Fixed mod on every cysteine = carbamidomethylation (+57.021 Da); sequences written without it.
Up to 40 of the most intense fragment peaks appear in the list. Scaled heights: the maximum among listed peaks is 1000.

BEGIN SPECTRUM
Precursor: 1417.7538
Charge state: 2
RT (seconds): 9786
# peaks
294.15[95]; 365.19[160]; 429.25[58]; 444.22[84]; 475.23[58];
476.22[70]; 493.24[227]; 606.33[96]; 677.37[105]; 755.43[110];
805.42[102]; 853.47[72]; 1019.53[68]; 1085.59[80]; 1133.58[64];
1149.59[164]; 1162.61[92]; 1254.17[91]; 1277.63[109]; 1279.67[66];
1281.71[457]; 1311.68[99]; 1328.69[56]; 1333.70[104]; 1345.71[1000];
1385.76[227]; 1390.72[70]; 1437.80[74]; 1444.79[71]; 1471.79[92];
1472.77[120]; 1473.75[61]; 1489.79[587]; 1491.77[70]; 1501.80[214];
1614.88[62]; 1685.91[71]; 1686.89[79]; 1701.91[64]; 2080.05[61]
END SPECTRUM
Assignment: VLN(+0.98)GLKETYNSLGVPVGSTVQAIQAM(+15.99)K
Match confidence: fairly confident, 95%
Molecular formula: C124H208N32O41S
Precursor error: +1.2 ppm
Share of listed intensity explained: 90%
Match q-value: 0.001
Observed mass: 2833.493 Da
Labelled peaks:
294.15: y2
365.19: y3
429.25: y4-CH4SO
475.23: y4-H2O
476.22: y4-NH3
493.24: y4
606.33: y5
677.37: y6
755.43: b7
805.42: y7
1019.53: b9
1085.59: y11-CH4SO
1133.58: b10
1149.59: y11
1254.17: y24++
1279.67: y25-CH4SO++
1281.71: y13-CH4SO
1311.68: y25++
1328.69: y13-NH3
1333.70: b12
1345.71: y13
1385.76: parent-CH4SO++
1390.72: b13
1437.80: y15-CH4SO
1444.79: y14
1471.79: b14-H2O
1472.77: b14-NH3
1489.79: b14
1501.80: y15
1614.88: y16
1685.91: b16
1701.91: y17
2080.05: y20

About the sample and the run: Enzyme used for proteolysis: trypsin. Fragmentation was carried out by HCD, with Q Exactive as the instrument.